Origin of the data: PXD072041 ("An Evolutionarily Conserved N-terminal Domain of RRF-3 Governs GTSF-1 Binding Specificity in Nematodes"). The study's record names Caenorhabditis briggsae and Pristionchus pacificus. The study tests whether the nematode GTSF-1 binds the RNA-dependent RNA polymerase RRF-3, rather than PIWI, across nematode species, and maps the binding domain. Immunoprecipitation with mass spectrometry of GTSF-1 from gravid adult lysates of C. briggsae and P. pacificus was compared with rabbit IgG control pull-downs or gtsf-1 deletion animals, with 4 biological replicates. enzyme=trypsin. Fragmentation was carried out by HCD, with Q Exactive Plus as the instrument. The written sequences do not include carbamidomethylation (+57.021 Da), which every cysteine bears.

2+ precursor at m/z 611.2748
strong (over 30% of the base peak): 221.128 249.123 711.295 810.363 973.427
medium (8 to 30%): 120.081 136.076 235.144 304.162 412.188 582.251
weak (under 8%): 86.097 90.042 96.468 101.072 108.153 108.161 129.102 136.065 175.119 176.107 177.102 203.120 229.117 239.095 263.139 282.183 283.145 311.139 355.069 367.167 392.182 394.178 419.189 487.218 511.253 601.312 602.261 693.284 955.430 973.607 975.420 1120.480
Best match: TFYVEYDER
How sure: very strong, 99%
Alternatives: none
PTMs: none
Monoisotopic mass: 1220.5350 Da
Mass error: +0.1 ppm
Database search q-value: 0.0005
From protein: Uncharacterized protein (WBGene00113968, A0A2A6BKQ8)
Position in protein: 267-275
Residues whose order the peaks leave open: T1-F2
Assigned peaks: 120.081: F immonium | 136.076: Y immonium | 175.119: y1 | 221.128: a2 | 229.117: int. VE | 235.144: int. YV-CO | 249.123: b2 | 263.139: int. YV | 283.145: int. FY-CO | 304.162: y2 | 311.139: int. FY | 392.182: int. YVE | 394.178: b3-H2O | 412.188: b3 | 419.189: y3 | 487.218: y7++ | 511.253: b4 | 582.251: y4 | 693.284: y5-H2O | 711.295: y5 | 810.363: y6 | 973.427: y7